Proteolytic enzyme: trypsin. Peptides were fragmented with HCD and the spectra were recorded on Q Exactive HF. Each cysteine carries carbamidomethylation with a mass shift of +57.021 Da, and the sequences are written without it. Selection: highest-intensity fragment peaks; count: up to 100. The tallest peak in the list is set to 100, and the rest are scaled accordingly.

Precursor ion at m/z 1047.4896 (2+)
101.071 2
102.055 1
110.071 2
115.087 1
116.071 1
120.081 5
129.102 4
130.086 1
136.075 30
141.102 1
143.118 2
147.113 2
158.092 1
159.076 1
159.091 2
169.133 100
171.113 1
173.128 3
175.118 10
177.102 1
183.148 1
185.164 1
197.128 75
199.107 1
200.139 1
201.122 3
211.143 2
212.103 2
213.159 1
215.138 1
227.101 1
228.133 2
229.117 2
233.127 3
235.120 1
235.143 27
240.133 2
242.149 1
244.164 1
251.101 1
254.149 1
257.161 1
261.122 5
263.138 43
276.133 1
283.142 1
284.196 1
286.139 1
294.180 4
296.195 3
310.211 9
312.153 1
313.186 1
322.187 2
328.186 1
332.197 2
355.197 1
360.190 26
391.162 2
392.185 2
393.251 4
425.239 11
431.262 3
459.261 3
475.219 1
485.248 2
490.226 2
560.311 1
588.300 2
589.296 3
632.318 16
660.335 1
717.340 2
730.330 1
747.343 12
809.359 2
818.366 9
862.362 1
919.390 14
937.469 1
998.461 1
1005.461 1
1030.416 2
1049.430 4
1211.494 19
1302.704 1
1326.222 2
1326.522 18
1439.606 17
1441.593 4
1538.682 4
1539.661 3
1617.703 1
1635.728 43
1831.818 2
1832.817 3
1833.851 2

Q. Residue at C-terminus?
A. R, arginine.

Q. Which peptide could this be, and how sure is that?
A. VYPVPVIDYEGDDFYFR
Assignment confidence: 99%

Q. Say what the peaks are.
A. imm. E = 102.055, imm. F = 120.081, imm. Y = 136.075, y1-NH3+ = 158.092, int PV-CO = 169.133, y1+ = 175.118, int VI-CO = 185.164, int PV = 197.128, int ID-CO = 201.122, int VI = 213.159, int ID = 229.117, int YP-CO = 233.127, a2+ = 235.143, int YP = 261.122, b2+ = 263.138, int PVP = 294.180, int VPV = 296.195, int PVI = 310.211, y2+ = 322.187, int VID = 328.186, a3+ = 332.197, b3+ = 360.190, int PVPV = 393.251, int PVID = 425.239, a4+ = 431.262, b4+ = 459.261, y3+ = 485.248, int PVIDY = 588.300, y4+ = 632.318, int PVIDYE = 717.340, y5+ = 747.343, y13-H2O++ = 809.359, y13++ = 818.366, y6+ = 862.362, y7+ = 919.390, y8-H2O+ = 1030.416, y9+ = 1211.494, y10+ = 1326.522, y11+ = 1439.606, y12+ = 1538.682, y13-H2O+ = 1617.703, y13+ = 1635.728

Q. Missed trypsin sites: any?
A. No missed cleavages.

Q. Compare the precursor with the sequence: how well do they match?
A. We calculate m/z 1047.4964, so the error is -6.5 ppm.